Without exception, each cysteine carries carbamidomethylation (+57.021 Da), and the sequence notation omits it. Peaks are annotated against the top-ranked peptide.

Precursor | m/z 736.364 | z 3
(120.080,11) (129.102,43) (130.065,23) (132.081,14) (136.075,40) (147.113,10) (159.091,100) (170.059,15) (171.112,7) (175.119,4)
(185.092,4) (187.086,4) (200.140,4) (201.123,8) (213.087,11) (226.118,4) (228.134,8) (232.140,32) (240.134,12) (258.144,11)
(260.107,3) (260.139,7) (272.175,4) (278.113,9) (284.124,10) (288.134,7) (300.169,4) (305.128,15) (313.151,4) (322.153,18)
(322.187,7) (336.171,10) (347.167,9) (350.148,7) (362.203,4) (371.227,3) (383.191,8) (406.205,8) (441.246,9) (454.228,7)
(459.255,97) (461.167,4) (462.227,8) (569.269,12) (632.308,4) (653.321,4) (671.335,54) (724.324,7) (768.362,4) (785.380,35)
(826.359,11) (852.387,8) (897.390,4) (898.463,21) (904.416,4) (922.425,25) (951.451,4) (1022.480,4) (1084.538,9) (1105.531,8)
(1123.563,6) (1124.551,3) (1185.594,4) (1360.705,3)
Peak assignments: 147.113 (y1), 362.203 (y3), 459.255 (y4), 671.335 (y6), 336.171 (y6++), 785.380 (y7), 898.463 (y8), 1084.538 (y9), 1185.594 (y10), 278.113 (b2), 406.205 (b3), 569.269 (b4), 852.387 (b7), 951.451 (b8), 1022.480 (b9), 129.102 (y1-H2O), 258.144 (y2-NH3), 441.246 (y4-H2O), 653.321 (y6-H2O), 768.362 (y7-NH3), 1105.531 (b10-H2O), 171.112 (internal-AV), 185.092 (internal-PS), 200.140 (internal-LN-CO), 213.087 (internal-PD), 228.134 (internal-LN), 260.139 (internal-TW-CO), 272.175 (internal-WL-CO), 284.124 (internal-PDA), 288.134 (internal-TW), 300.169 (internal-WL), 313.151 (internal-PSQ), 383.191 (internal-PDAV), 454.228 (internal-PDAVA), 136.075 (immonium Y), 159.091 (immonium W)
Rank 1: YNKYPDAVATWLNPDPSQK
Conf.: 99%
Lower-ranked matches: nothing close
Molecular formula: C101H147N25O31 | Explained intensity: 69% | Cleavages seen: 13 of 18 | Observed mass: 2206.070 Da

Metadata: Organism of origin: Homo sapiens. The sample: material: urine; clinical group: healthy; extract: protein fraction (ultrafiltration retentate, digested); fraction: fraction 6; method: LC-MS/MS, Q Exactive. The fragments were produced by HCD.